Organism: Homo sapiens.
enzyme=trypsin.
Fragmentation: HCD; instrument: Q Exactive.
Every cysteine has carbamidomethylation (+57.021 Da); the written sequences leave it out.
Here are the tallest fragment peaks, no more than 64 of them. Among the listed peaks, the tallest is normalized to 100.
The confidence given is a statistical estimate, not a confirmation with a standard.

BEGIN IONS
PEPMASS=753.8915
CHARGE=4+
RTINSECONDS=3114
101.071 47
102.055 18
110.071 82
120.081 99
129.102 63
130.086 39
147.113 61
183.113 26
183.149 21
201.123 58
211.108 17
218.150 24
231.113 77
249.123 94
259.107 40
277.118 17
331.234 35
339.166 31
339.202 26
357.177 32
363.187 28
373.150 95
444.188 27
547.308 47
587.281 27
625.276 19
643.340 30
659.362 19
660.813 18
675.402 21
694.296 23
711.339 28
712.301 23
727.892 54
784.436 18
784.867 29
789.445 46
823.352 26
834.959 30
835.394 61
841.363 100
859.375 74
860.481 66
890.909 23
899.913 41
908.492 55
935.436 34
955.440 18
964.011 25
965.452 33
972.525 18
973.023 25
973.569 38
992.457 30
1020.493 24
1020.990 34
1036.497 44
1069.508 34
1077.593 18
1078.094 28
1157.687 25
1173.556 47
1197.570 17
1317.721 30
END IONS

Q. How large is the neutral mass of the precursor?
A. 3011.537 Da, the result of (m/z minus 1.00728) times 4.

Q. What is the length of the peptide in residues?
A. Length: 26 residues.

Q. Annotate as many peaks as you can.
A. 101.071 [imm Q] | 102.055 [a(1)] | 110.071 [imm H] | 120.081 [imm F] | 129.102 [y(1)-H2O] | 130.086 [y(1)-NH3] | 147.113 [y(1)] | 201.123 [a(2)] | 211.108 [b(2)-H2O] | 218.150 [y(2)] | 231.113 [FT-H2O internal] | 249.123 [FT internal] | 331.234 [y(3)] | 339.166 [b(3)-H2O] | 339.202 [PLQ internal] | 357.177 [b(3)] | 547.308 [y(5)] | 625.276 [b(5)] | 659.362 [y(12)(2+)] | 675.402 [y(6)] | 694.296 [b(6)-H2O] | 712.301 [b(6)] | 727.892 [y(13)(2+)] | 784.436 [y(14)(2+)] | 789.445 [y(7)] | 834.959 [y(15)(2+)] | 841.363 [b(7)-H2O] | 859.375 [b(7)] | 860.481 [y(8)] | 908.492 [y(16)(2+)] | 955.440 [b(16)-NH3(2+)] | 964.011 [y(17)-NH3(2+)] | 972.525 [y(17)(2+)] | 973.023 [y(17)(2+) M+1] | 973.569 [y(9)] | 1020.493 [b(17)(2+)] | 1020.990 [b(17)(2+) M+1] | 1069.508 [b(9)] | 1077.593 [y(19)(2+)] | 1078.094 [y(19)(2+) M+1] | 1157.687 [y(11)] | 1197.570 [b(10)] | 1317.721 [y(12)]

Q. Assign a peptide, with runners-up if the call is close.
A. EVQMHSFPLQFTLHCALLANKTDLAK - firm

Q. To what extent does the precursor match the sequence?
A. Error +0.3 ppm vs. calculated m/z 753.8913.

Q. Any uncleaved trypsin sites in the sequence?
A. Cleavage was missed after K21, for a total of 1.

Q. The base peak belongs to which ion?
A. m/z 841.363, ion b(7)-H2O, the first 7 residues (EVQMHSF), charge 1+ after loss of water.

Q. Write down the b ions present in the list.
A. b3, b5, b6, b7, b9, b10 and b17.